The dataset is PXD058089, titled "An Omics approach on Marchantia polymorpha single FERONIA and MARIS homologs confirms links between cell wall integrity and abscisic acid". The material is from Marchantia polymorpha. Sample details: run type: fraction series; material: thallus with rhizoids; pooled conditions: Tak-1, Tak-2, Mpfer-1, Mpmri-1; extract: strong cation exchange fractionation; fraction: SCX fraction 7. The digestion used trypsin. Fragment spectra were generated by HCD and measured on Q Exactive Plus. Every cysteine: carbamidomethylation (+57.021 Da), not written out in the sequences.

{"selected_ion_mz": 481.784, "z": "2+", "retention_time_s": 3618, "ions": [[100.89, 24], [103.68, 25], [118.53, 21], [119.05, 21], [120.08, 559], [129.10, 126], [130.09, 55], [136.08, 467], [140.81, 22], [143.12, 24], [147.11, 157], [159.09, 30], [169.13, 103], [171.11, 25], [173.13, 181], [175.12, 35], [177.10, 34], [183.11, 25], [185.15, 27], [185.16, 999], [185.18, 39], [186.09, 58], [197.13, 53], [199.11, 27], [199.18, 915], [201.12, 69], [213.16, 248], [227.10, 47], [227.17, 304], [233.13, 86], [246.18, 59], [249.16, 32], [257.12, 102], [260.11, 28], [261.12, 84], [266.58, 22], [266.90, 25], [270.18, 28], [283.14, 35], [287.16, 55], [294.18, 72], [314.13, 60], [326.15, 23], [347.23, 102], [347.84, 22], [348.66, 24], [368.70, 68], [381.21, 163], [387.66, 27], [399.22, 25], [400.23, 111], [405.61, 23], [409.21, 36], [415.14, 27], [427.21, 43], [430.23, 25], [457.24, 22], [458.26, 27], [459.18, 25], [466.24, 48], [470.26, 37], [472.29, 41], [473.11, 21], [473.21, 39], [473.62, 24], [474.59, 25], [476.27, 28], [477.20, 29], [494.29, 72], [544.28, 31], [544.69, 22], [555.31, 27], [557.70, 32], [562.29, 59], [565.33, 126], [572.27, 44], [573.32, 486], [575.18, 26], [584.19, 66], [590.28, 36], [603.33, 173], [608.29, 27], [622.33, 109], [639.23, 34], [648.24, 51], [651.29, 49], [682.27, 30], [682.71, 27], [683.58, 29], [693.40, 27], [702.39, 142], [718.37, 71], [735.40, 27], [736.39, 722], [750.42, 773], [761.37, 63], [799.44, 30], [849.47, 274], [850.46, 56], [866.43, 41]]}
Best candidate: LVGQALSFK [probable, 90%]; LIYPESLK [unlikely, 5%]
Theoretical neutral mass: 961.5597 Da
Matched intensity: 37%
Bond coverage: 8 of 8
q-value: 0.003
Measured neutral mass: 961.553 Da
Residues whose order the peaks leave open: none
Peak labels for the first candidate:
- 120.08: immonium F
- 129.10: y1-H2O
- 130.09: y1-NH3
- 147.11: y1
- 185.16: a2
- 213.16: b2
- 257.12: internal GQA
- 270.18: b3
- 294.18: y2
- 381.21: y3
- 494.29: y4
- 565.33: y5
- 693.40: y6
- 750.42: y7
- 799.44: b8-NH3
- 849.47: y8